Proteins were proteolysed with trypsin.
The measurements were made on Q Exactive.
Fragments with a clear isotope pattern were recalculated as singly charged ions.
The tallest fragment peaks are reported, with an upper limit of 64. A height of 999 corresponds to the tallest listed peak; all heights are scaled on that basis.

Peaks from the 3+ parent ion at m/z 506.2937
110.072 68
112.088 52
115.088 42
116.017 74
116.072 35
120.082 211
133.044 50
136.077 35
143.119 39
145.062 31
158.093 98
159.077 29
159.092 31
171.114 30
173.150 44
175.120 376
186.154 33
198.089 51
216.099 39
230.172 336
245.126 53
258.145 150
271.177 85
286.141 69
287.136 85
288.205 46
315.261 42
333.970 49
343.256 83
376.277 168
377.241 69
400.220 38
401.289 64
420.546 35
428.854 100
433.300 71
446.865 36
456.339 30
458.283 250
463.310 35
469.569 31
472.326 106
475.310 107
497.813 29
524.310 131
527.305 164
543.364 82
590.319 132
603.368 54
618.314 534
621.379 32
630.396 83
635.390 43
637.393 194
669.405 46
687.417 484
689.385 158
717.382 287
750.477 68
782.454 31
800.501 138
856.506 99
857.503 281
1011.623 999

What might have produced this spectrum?
#1 (tmt)-LDC(cam)VIGSAAILR (near certain)

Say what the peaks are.
175.120 is y1, 288.205 is y2, 401.289 is y3, 472.326 is y4, 543.364 is y5, 630.396 is y6, 687.417 is y7, 800.501 is y8, 343.256 is b1, 458.283 is b2, 618.314 is b3, 717.382 is b4, 158.093 is y1-NH3, 271.177 is y2-NH3, 669.405 is y7-H2O, 315.261 is a1, 590.319 is a3, 689.385 is a4, 198.089 is int(GSA-H2O), 216.099 is int(GSA), 258.145 is int(IGS), 287.136 is int(GSAA), 112.088 is imm(R-NH3), 133.044 is imm(C(cam)), 230.172 is intact tag

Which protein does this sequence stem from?
Acyl-CoA dehydrogenase, short-chain specific (Probable AidB protein) (aidB, Q0KF35), residues 340 to 351 (shared; other genes: 1).

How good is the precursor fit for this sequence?
Theoretical m/z 506.2955; mass error -3.5 ppm.

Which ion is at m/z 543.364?
m/z 543.364 corresponds to y5, i.e. the last 5 residues (AAILR), charge 1+.

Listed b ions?
b1, b2, b3 and b4.